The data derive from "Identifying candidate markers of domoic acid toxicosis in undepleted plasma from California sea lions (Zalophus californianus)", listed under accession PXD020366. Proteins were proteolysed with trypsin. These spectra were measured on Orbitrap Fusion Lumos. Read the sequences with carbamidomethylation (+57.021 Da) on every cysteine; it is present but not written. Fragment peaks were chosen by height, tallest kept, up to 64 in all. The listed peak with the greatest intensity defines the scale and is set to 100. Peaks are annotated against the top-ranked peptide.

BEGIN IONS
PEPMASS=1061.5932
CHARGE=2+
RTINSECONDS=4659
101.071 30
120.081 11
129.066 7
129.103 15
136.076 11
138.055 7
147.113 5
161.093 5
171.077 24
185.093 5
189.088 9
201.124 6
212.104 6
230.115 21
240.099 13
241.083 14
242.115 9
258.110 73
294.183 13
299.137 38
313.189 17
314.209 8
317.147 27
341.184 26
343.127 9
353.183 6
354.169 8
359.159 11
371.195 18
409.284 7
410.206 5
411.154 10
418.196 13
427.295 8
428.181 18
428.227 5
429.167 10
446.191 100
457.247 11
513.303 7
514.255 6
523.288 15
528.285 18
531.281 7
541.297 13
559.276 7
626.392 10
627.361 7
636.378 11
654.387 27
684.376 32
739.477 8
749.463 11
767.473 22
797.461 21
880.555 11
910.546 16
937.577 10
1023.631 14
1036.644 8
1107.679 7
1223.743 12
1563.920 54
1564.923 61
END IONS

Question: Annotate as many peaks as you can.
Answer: immonium Q 101.071, immonium F 120.081, y1-H2O 129.103, immonium Y 136.076, y1 147.113, a2 161.093, b2-H2O 171.077, int PS 185.093, b2 189.088, int SI 201.124, int TQ-H2O 212.104, int TQ 230.115, int QE-H2O 240.099, int PSG 242.115, int QE 258.110, y2 294.183, b3-H2O 299.137, int SIL 314.209, b3 317.147, int PSGV 341.184, int QEI-H2O 353.183, int TQE 359.159, int QEI 371.195, a4 418.196, int SILL 427.295, b4-H2O 428.181, b4-NH3 429.167, b4 446.191, y3 457.247, y4 528.285, a5 531.281, b5 559.276, y6 684.376, y7 797.461, y8 910.546, y9 1023.631, y11 1223.743, y15 1563.920, y15 iso1 1564.923

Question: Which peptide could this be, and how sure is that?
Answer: STQEIPSGVSILLLGVAYFK
ID confidence: 0.99

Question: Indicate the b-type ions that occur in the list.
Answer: b2, b3, b4 and b5.

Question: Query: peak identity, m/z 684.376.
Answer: The annotation at m/z 684.376 is y6, which stands for the last 6 residues (GVAYFK), charge 1+.